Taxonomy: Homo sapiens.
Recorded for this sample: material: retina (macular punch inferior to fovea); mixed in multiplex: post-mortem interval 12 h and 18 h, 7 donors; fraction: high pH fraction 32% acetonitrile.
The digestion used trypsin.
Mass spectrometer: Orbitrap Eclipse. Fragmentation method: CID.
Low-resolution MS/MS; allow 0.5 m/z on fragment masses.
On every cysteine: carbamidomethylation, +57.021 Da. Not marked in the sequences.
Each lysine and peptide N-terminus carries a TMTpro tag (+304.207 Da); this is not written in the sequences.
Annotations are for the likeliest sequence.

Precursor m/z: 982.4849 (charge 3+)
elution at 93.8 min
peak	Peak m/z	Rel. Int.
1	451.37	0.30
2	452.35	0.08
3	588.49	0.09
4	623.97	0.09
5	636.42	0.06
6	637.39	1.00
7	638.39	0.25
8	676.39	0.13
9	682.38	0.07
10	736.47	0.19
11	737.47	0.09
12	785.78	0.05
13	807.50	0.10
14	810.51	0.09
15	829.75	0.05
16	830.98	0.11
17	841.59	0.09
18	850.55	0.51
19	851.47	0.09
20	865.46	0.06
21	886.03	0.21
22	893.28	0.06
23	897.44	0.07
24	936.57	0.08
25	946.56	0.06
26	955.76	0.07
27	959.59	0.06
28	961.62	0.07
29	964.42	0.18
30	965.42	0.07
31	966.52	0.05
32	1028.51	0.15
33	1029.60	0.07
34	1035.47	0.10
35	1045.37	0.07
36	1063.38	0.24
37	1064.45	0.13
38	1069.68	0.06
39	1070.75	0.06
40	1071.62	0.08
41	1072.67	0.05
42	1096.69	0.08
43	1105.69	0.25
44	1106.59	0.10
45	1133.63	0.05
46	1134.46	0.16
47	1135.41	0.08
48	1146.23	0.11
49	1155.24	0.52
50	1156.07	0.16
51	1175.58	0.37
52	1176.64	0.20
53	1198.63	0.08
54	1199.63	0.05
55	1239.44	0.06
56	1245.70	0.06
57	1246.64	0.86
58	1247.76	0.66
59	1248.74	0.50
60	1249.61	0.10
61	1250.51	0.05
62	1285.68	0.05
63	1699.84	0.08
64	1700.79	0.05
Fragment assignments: 451.37 [y1 +K] | 637.39 [y2 +W] | 736.47 [y3 +V] | 807.50 [y4 +A] | 936.57 [y5 +E] | 1198.63 [y7 +DM[Oxidation]] | 1285.68 [y8 +S] | 1699.84 [y12] | 850.55 [y12^2+] | 886.03 [y13^2+ +A] | 959.59 [y14^2+ +F] | 682.38 [b3 +FMV] | 810.51 [b4 +Q] | 897.44 [b5 +S] | 1028.51 [b6 +M] | 1175.58 [b7 +F] | 588.49 [b7^2+] | 1246.64 [b8 +A] | 623.97 [b8^2+] | 830.98 [b12^2+] | 1105.69 [b17^2+] | 1155.24 [b18^2+ +V] | 841.59 [y12-H2O^2+] | 865.46 [b13-H2O^2+] | 1096.69 [b17-H2O^2+] | 1146.23 [b18-H2O^2+] | 638.39 [y2 isotope] | 737.47 [y3 isotope] | 1029.60 [b6 isotope] | 1176.64 [b7 isotope] | 1199.63 [y7 isotope] | 1700.79 [y12 isotope]
Likeliest peptide: FMVQSMFAPTDTSDM[Oxidation]EAVWK 99%
Modified residues: oxidation on M15; Intensity explained: 63%; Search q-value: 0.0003